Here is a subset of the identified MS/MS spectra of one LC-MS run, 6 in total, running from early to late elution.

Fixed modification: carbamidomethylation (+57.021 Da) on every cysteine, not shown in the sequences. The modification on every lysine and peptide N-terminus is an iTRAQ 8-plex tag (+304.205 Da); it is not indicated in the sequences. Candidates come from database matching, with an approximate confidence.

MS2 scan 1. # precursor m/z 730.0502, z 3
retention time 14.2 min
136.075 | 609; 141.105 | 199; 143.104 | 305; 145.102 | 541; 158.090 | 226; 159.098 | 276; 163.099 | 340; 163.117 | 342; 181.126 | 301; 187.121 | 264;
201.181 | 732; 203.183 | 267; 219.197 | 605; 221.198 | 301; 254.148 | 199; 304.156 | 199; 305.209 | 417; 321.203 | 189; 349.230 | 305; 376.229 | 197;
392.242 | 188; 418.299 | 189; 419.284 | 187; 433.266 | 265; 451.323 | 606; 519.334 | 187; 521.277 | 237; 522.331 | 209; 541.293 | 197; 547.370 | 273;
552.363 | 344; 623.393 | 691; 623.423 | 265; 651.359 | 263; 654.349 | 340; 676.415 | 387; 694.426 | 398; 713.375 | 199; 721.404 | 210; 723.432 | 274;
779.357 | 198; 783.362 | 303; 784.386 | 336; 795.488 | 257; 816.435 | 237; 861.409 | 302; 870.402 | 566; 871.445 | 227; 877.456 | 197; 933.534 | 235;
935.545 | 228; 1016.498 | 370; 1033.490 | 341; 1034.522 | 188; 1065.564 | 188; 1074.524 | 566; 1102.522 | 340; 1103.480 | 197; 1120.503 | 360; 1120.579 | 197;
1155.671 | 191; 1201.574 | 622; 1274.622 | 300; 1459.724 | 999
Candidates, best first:
* SFDESYSVSSTAATK, confident
Calculated monoisotopic mass: 2187.1157 Da
From protein: RRM domain-containing protein (Ahy_B04g073277, A0A444ZQ44)
Measured neutral mass: 2187.129 Da
Peak assignments:
* 451.32 = y1
* 552.36 = y2
* 623.39 = y3
* 694.43 = y4
* 795.49 = y5
* 1155.67 = y9
* 392.24 = b1
* 654.35 = b3
* 870.40 = b5
* 1033.49 = b6
* 1120.50 = b7
* 676.42 = y4-18
* 651.36 = y10-17^2
* 1201.57 = b8-18
* 136.08 = imm. Y
* 305.21 = intact tag

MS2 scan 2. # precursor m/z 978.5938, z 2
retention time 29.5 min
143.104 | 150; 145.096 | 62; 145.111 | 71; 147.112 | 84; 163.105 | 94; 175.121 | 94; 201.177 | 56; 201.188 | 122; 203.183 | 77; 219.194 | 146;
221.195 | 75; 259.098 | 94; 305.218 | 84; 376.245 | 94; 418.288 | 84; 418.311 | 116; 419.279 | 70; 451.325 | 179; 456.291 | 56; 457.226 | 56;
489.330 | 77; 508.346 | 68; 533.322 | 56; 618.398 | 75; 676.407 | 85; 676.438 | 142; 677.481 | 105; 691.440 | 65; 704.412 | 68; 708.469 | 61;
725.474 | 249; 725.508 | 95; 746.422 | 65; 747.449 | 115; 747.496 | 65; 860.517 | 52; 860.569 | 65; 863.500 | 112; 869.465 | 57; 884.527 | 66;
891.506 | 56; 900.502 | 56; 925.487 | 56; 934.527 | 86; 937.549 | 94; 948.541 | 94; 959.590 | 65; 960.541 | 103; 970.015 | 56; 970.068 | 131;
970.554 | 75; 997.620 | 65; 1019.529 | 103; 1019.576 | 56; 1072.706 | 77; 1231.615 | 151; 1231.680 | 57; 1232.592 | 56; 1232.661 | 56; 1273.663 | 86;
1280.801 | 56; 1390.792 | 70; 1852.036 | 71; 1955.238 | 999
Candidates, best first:
* LSIEIVIHAPAGK, probable
Calculated monoisotopic mass: 1955.2029 Da
Measured neutral mass: 1955.173 Da
Peak assignments:
* 451.33 = y1
* 508.35 = y2
* 676.44 = y4
* 884.53 = y6
* 997.62 = y7
* 747.45 = b4
* 1072.71 = b7
* 1280.80 = b9
* 305.22 = intact tag

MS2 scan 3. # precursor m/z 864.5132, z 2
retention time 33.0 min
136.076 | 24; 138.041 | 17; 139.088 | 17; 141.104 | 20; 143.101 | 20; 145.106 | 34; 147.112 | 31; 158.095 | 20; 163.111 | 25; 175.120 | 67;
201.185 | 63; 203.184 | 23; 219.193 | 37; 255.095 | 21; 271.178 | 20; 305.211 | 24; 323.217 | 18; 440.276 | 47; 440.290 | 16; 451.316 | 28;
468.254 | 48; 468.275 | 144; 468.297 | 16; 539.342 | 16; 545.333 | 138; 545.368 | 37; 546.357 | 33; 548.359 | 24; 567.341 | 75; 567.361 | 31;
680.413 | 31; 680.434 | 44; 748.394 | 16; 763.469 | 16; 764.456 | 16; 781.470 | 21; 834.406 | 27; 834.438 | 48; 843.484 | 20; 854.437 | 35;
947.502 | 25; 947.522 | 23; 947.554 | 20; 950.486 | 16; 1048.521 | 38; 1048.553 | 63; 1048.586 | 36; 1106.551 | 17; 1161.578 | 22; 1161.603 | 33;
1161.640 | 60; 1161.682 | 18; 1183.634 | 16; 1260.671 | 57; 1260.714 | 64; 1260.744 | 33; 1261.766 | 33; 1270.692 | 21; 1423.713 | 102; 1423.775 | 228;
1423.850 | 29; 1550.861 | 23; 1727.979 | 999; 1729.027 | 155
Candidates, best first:
* YVITLSSDGSILR, confident
Calculated monoisotopic mass: 1726.9772 Da
From protein: ER membrane protein complex subunit 1 (Ahy_A10g048168, A0A445B4I2)
Measured neutral mass: 1727.012 Da
Peak assignments:
* 175.12 = y1
* 545.33 = y5
* 834.44 = y8
* 947.52 = y9
* 1048.55 = y10
* 1161.64 = y11
* 1260.71 = y12
* 468.28 = b1
* 567.34 = b2
* 680.43 = b3
* 781.47 = b4
* 1183.63 = b8
* 158.10 = y1-17
* 271.18 = y2-17
* 763.47 = b4-18
* 440.28 = a1
* 539.34 = a2
* 1727.98 = parent
* 136.08 = imm. Y
* 305.21 = intact tag

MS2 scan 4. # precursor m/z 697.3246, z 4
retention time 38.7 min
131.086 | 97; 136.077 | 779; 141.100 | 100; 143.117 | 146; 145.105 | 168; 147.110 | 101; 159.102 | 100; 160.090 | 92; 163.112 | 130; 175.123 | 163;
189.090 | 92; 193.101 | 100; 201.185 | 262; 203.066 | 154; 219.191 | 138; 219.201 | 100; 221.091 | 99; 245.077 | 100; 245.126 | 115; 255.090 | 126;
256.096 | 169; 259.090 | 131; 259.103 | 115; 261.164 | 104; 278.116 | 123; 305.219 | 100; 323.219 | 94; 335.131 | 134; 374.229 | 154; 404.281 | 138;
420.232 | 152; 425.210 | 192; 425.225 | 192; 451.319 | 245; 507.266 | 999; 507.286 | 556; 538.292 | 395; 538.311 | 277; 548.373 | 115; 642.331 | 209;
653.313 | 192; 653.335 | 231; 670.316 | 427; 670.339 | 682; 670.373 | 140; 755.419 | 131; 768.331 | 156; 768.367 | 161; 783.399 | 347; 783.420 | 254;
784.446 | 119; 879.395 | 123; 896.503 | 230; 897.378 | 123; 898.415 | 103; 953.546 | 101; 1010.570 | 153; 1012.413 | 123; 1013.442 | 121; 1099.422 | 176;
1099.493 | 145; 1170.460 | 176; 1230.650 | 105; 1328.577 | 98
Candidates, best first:
* SDYLLGGYGIDSAASDEDDLYSR, confident
Calculated monoisotopic mass: 2785.2873 Da
From protein: 26S proteasome regulatory subunit 6B homolog (Ahy_A01g003134, A0A445ESM3)
Measured neutral mass: 2785.269 Da
Peak assignments:
* 425.21 = y3
* 538.29 = y4
* 653.34 = y5
* 768.37 = y6
* 897.38 = y7
* 1012.41 = y8
* 1328.58 = y12
* 507.27 = b2
* 670.34 = b3
* 783.42 = b4
* 896.50 = b5
* 1230.65 = b9
* 245.13 = y2-17
* 879.40 = y7-18
* 642.33 = a3
* 278.12 = internal GGY
* 136.08 = imm. Y

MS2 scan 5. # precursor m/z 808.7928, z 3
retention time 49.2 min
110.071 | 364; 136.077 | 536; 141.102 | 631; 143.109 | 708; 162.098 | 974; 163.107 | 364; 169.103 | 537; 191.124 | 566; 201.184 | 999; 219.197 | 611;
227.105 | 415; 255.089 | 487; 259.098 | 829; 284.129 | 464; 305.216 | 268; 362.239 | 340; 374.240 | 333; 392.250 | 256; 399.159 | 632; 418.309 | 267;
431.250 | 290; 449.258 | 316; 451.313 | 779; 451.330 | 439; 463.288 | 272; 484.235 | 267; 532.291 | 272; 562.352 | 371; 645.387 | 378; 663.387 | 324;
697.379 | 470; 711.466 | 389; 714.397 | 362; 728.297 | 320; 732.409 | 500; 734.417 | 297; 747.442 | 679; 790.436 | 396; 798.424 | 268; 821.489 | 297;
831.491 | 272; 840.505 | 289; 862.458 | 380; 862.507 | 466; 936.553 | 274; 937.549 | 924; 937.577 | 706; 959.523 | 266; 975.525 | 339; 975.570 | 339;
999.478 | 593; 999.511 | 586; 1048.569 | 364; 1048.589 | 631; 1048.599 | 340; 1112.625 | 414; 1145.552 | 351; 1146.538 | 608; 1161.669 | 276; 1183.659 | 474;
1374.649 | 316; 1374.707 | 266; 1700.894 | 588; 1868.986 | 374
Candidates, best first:
* SASFTSGGFVEIPEFLK, confident
Calculated monoisotopic mass: 2423.3198 Da
Measured neutral mass: 2423.357 Da
Peak assignments:
* 451.31 = y1
* 711.47 = y3
* 840.51 = y4
* 937.58 = y5
* 392.25 = b1
* 463.29 = b2
* 697.38 = b4
* 798.42 = b5
* 999.51 = b8
* 1374.71 = b11
* 1161.67 = y7-18

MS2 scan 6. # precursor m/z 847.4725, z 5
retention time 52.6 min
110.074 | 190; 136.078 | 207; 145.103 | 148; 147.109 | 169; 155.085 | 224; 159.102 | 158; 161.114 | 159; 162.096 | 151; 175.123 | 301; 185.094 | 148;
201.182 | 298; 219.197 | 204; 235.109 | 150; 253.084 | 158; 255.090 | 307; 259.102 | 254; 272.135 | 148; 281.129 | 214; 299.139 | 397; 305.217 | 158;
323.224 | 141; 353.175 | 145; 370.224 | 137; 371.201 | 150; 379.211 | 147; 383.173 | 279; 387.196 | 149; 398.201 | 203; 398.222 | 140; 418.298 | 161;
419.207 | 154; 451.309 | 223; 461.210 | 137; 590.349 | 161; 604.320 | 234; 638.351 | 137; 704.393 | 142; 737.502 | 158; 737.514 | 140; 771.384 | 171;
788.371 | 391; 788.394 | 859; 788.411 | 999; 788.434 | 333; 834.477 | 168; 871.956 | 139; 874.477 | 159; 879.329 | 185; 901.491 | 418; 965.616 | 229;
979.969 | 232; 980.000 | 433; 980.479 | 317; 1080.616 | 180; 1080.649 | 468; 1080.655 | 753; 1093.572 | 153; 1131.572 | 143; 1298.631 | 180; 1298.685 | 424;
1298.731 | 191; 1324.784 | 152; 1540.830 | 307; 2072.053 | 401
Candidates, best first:
* KIDDPFTDSDTDLLIPGISSPVPSNVLPSPAFNR, probable
Calculated monoisotopic mass: 4232.2466 Da
From protein: Glycosyltransferase (Ahy_A07g032883, A0A445C7P6)
Measured neutral mass: 4232.326 Da
Peak assignments:
* 604.32 = y5
* 788.41 = y7
* 901.49 = y8
* 1298.69 = y12
* 737.51 = b1
* 965.62 = b3
* 1080.65 = b4
* 1324.78 = b6
* 1540.83 = b8
* 871.96 = b10^2
* 980.00 = b12^2
* 2072.05 = b13
* 272.14 = y2-17
* 419.21 = y3-17
* 771.38 = y7-17
* 398.20 = internal VPSN

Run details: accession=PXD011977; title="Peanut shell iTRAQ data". The sample was obtained from Arachis hypogaea. Experimental condition: run type: fraction series; material: shell; extract: high-pH reversed-phase peptide fraction; itraq channels: mixed treatment conditions. Digestion: trypsin. Spectra from TripleTOF 5600.